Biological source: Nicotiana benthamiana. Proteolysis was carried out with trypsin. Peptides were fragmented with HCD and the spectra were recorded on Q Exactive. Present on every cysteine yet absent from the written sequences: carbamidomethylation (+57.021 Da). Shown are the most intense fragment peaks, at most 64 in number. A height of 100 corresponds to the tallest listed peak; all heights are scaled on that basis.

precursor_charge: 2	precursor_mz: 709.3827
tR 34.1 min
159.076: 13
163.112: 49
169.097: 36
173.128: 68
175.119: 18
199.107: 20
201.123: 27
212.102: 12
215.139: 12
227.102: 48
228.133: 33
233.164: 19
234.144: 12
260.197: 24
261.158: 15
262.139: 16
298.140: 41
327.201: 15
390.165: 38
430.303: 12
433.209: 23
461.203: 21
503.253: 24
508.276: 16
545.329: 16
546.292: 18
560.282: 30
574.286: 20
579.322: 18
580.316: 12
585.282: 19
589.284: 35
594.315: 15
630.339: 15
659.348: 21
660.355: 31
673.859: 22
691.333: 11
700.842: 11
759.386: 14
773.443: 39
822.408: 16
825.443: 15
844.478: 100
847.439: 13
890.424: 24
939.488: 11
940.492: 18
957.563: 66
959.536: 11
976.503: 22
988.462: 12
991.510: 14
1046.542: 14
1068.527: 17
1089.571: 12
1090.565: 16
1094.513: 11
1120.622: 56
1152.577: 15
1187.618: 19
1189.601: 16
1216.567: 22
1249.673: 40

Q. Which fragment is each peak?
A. 260.197 y2 +IK | 430.303 y4 +AV | 545.329 y5 +D | 660.355 y6 +D | 773.443 y7 +L | 844.478 y8 +A | 957.563 y9 +L | 1120.622 y10 +Y | 1249.673 y11 +E | 673.859 y12²⁺ +P | 169.097 b2 +AP | 298.140 b3 +E | 461.203 b4 +Y | 574.286 b5 +L | 988.462 b9 | 433.209 a4 | 546.292 a5 | 390.165 PEY internal | 503.253 PEYL internal

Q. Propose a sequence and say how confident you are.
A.
  APEYLALDDAVIK (0.99)

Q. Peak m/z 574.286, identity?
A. m/z 574.286 is assigned as b5, that is, the first 5 residues (APEYL), charge 1+.

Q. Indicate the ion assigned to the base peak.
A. The ion at m/z 844.478 is y8, corresponding to the last 8 residues (ALDDAVIK), charge 1+.